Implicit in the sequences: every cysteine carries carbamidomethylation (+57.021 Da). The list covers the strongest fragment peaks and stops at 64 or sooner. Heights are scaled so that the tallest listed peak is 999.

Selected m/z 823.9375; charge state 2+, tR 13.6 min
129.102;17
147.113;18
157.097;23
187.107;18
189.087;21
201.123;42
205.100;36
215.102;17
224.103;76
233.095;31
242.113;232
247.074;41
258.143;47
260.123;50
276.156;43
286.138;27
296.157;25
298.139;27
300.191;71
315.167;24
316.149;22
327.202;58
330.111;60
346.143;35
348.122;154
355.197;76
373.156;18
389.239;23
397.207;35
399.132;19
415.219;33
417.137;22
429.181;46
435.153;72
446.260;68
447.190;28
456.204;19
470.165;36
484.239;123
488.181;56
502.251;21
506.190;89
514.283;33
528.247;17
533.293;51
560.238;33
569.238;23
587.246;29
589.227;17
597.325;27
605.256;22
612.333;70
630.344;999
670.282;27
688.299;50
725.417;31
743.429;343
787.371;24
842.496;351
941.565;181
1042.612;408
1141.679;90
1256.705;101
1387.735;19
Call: ASTMDVTVVLPSGLEK, 99%
Modified residues: none; Formula: C71H123N17O25S; Mass error: +0.5 ppm; Intensity explained: 88%; Measured neutral mass: 1645.860 Da; Residues whose order the peaks leave open: A1-T3
Explained peaks: 129.102 [y_1-H2O+], 147.113 [y_1+], 187.107 [internal DV-CO], 189.087 [internal ST], 201.123 [internal VT], 205.100 [internal TM-CO], 215.102 [internal DV], 233.095 [internal TM], 242.113 [b_3-H2O+], 247.074 [internal MD], 258.143 [y_2-H2O+], 260.123 [b_3+], 276.156 [y_2+], 298.139 [internal DVT-H2O], 300.191 [internal VTV], 316.149 [internal DVT], 330.111 [internal TMD-H2O], 346.143 [internal MDV], 348.122 [internal TMD], 355.197 [internal LPSG], 373.156 [b_4-H2O+], 389.239 [y_3+], 415.219 [internal DVTV], 435.153 [internal STMD], 446.260 [y_4+], 447.190 [internal TMDV], 484.239 [internal PSGLE], 488.181 [b_5-H2O+], 506.190 [b_5+], 533.293 [y_5+], 587.246 [b_6-H2O+], 605.256 [b_6+], 612.333 [y_6-H2O+], 630.344 [y_6+], 688.299 [b_7-H2O+], 725.417 [y_7-H2O+], 743.429 [y_7+], 787.371 [b_8-H2O+], 842.496 [y_8+], 941.565 [y_9+], 1042.612 [y_10+], 1141.679 [y_11+], 1256.705 [y_12+], 1387.735 [y_13+]

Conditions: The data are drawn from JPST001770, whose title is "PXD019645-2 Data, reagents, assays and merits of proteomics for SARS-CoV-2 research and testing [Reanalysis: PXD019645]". Protease for the digest: trypsin. The spectra were recorded on Orbitrap Fusion Lumos.